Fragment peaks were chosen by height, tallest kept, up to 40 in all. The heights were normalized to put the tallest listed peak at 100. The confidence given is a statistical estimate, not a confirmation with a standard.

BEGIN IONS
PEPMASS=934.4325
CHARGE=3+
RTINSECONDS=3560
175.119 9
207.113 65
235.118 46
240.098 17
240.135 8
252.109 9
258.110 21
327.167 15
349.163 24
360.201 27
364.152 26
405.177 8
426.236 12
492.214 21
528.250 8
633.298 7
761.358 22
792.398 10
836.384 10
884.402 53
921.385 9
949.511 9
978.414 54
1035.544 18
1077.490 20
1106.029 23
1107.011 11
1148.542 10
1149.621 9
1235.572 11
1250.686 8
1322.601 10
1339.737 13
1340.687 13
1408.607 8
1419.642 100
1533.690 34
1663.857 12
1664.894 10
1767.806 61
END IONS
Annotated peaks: 1419.642: y(15), 207.113: a(2), 1767.806: y(18), 978.414: y(10), 884.402: y(18)^2, 1533.690: y(16), 360.201: y(3), 364.152: b(3), 349.163: int PHN, 1106.029: y(23)^2, 761.358: y(8), 492.214: b(4), 258.110: int EQ, 1077.490: y(11), 240.098: int EQ-H2O, 1235.572: y(13), 1148.542: y(12), 1322.601: y(14), 921.385: y(9), 175.119: y(1), 252.109: int HN, 405.177: int FEQ, 633.298: y(6)
Putative peptide: SFEQVSGVTVPHNPSSAVGC[+57.0215]GAGTDANR (99%)
Mods: carbamidomethylation on C20
Elemental formula: C115H181N37O43S
Calculated monoisotopic mass: 2800.2835 Da
Mass error: -2.8 ppm
Intensity explained: 75%
Bond coverage: 16 of 27
Source protein: Hyccin (HYCC1, Q9BYI3)
Precursor neutral mass: 2800.276 Da
Order not fixed by the main ion series: S1-E3, S6-V10, P11-H12, G21-A22, G23-D25, A26-N27

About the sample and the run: Organism: Homo sapiens. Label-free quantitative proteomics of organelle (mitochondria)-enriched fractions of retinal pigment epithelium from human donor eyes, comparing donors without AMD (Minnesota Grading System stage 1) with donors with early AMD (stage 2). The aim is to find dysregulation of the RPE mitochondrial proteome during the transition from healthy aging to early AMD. Sample details: material: retinal pigment epithelium, organelle-enriched fraction; clinical group: no AMD (Minnesota Grading System stage 1). Digestion protease: trypsin. Acquired on Orbitrap Fusion Lumos.